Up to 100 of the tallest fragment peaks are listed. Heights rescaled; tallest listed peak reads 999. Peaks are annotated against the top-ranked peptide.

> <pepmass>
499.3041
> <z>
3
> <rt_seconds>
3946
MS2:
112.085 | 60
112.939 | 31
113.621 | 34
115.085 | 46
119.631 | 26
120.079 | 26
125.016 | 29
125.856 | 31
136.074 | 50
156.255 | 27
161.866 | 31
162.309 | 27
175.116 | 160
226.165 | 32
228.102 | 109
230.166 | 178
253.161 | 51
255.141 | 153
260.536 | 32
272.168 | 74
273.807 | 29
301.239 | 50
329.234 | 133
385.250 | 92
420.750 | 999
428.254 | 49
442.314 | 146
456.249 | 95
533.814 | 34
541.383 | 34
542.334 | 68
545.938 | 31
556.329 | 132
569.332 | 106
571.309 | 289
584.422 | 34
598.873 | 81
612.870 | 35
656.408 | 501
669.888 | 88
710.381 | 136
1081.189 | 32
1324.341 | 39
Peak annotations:
112.09 → imm R-NH3
175.12 → y1
230.17 → tag ion
255.14 → y2-NH3
272.17 → y2
301.24 → a1
329.23 → b1
385.25 → y3
420.75 → y7++
442.31 → b2
456.25 → internal IRGE
541.38 → b3
556.33 → b8++
571.31 → y5
612.87 → b9++
656.41 → b4
710.38 → y6-NH3
Sequence: (+229.16)-VLVDIRGELPR [99%]
Mods: a TMT 6/10/11-plex tag on the N-terminus
Molecular formula: C64[13C]4H119N18[15N]O18
Calculated monoisotopic mass: 1494.9085 Da
Precursor mass error: -12.0 ppm
Share of listed intensity explained: 74%
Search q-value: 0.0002
Protein's organism: Mus musculus
Stretches of unproven order: I5-R6, G7-E8

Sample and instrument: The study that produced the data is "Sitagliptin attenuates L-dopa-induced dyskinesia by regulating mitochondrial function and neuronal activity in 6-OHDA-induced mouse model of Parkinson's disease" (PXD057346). Source organism: Mus musculus. Recorded for this sample: run type: fraction series; material: striatum; mixed conditions: vehicle + L-dopa and sitagliptin + L-dopa; fraction: fraction 09. The proteins underwent trypsin digestion. The instrument was Orbitrap Exploris 240, and the fragmentation method was HCD.